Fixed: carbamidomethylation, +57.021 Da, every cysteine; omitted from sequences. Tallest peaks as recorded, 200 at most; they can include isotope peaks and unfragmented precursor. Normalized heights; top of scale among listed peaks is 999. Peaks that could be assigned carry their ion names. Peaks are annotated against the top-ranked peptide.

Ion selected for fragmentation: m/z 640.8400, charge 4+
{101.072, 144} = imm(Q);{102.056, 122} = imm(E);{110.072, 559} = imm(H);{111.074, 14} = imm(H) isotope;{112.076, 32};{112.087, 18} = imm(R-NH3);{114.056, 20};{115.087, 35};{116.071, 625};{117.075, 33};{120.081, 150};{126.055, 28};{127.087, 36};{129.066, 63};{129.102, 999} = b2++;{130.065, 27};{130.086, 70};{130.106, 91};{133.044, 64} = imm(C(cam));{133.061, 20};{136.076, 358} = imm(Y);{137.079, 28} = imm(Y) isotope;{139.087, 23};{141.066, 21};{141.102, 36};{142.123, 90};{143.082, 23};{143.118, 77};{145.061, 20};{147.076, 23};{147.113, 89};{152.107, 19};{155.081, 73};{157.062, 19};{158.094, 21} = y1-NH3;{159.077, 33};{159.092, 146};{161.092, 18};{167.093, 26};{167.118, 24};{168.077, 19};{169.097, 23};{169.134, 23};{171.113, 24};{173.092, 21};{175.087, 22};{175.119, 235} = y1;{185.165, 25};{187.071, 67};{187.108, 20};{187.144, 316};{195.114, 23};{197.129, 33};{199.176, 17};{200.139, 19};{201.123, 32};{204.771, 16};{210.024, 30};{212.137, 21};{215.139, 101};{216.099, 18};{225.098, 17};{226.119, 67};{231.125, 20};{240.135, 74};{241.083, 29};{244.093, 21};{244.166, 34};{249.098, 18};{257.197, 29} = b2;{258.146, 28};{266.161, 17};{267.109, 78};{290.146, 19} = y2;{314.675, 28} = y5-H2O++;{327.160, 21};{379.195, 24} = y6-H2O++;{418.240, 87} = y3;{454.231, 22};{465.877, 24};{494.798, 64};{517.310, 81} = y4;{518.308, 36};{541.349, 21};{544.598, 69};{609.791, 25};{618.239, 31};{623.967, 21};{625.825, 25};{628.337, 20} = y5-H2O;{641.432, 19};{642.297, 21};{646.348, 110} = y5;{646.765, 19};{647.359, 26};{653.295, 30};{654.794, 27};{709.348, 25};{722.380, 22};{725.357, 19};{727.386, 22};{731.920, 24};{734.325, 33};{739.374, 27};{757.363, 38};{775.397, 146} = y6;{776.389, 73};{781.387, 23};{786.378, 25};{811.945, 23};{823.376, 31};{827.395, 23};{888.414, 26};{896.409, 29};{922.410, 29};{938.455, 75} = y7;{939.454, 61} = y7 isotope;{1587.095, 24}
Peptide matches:
* KKLTGIKHELQANCYEEVKDR picked at isotope +1 | 0.70
* KKLTGIKHELQ(deam)ANCYEEVKDR | 0.10
* KKLTGIKHELQAN(deam)CYEEVKDR | 0.10

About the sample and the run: This one is from Homo sapiens. Sample details: material: peripheral blood mononuclear cells; treatment: inflammatory stimulation plus dexamethasone; extract: cytoplasmic proteins. Proteins were proteolysed with trypsin. Fragmented by HCD.